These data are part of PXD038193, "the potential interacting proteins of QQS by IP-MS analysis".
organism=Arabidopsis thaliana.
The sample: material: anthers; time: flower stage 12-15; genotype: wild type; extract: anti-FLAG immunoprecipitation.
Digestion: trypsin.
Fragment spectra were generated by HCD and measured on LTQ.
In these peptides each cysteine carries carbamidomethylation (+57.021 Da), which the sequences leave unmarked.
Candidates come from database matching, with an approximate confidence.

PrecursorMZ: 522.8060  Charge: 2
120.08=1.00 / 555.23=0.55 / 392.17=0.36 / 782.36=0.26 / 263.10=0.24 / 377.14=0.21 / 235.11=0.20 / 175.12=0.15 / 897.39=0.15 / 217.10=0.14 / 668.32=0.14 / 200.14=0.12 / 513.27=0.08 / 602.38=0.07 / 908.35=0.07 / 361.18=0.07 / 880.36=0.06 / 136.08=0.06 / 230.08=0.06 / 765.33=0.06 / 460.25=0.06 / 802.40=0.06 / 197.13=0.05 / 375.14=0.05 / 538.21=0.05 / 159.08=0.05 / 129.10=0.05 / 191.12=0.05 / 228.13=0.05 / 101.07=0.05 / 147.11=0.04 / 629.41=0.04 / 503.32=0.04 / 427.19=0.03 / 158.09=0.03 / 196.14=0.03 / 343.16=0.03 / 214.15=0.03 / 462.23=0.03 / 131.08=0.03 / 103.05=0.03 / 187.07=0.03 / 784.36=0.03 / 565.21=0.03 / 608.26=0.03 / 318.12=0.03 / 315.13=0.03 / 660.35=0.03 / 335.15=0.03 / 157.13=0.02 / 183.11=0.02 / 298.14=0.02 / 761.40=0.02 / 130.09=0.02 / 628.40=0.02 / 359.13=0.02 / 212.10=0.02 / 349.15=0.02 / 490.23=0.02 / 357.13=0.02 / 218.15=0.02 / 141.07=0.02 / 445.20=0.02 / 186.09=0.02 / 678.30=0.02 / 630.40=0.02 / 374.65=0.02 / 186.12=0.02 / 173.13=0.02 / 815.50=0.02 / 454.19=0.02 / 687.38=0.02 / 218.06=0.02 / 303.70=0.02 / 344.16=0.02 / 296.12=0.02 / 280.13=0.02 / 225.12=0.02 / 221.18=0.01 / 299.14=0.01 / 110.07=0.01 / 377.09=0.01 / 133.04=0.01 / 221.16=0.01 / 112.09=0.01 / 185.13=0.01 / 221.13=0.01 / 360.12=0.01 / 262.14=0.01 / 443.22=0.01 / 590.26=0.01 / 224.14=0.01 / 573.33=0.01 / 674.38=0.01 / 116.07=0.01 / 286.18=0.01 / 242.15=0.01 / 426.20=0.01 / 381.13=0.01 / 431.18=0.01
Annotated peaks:
147.11,y1
218.15,y2
503.32,y5
602.38,y6
815.50,y8
159.08,b2
344.16,b4
443.22,b5
129.10,y1-H2O
130.09,y1-NH3
200.14,y2-H2O
141.07,b2-H2O
212.10,b3-H2O
426.20,b5-NH3
131.08,a2
Possible sequences:
#1 ASANVVSVVAK (90%)
Modifications: none; Precursor mass error: -0.1 ppm; Matched intensity: 9%; Cleavages seen: 7 of 10; Order not shown by the fragments: A1-S2, S7-V9